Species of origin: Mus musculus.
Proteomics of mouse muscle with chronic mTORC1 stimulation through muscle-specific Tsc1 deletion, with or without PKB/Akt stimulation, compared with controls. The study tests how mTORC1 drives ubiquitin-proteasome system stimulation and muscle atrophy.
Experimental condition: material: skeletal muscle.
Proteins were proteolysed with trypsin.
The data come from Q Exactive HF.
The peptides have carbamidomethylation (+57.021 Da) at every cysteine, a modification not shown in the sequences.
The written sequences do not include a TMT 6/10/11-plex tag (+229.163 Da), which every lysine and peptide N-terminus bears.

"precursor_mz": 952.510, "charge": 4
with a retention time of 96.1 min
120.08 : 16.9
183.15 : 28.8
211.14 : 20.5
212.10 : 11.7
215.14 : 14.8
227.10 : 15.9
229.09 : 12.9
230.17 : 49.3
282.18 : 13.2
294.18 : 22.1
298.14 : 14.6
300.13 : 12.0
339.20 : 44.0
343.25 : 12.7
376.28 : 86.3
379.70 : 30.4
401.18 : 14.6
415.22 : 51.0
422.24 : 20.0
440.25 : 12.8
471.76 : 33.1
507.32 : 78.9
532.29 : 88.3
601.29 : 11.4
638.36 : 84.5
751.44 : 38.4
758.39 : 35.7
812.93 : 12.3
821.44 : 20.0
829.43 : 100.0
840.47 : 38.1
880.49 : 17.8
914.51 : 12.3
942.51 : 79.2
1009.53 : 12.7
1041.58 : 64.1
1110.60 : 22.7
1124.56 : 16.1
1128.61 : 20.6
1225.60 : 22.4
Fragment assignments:
- y1 +K, 376.28
- y2 +M, 507.32
- y3 +M, 638.36
- y4 +I, 751.44
- y5 +E, 880.49
- y6 +E, 1009.53
- y7 +D, 1124.56
- y8 +T, 1225.60
- b3 +SSQ, 532.29
- b5 +PE, 758.39
- b6 +A, 829.43
- b7 +L, 942.51
- b8 +V, 1041.58
- b9 +S, 1128.61
- b9-H2O, 1110.60
- a7, 914.51
- int. PL-CO, 183.15
- int. PL, 211.14
- int. LT, 215.14
- int. PE, 227.10
- int. NN, 229.09
- int. APL, 282.18
- int. PEA, 298.14
- int. NNA, 300.13
- int. PLQ, 339.20
- int. TNNA, 401.18
- int. PLQT, 440.25
- Imm-F, 120.08
- whole tag, 230.17
Candidate: SSQPEALVSLTNNAVAFAPLQTLTDEEIMMK (90%)
Formula: C161[13C]8H278N38[15N]2O54S2
Calculated mass: 3805.9888 Da
Bonds covered: 14 of 30
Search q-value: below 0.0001
From protein: Short/branched chain specific acyl-CoA dehydrogenase, mitochondrial (Acadsb, Q9DBL1)
Precursor neutral mass: 3806.011 Da
Residues the ladder does not order: S1-Q3, P4-E5, L10-L23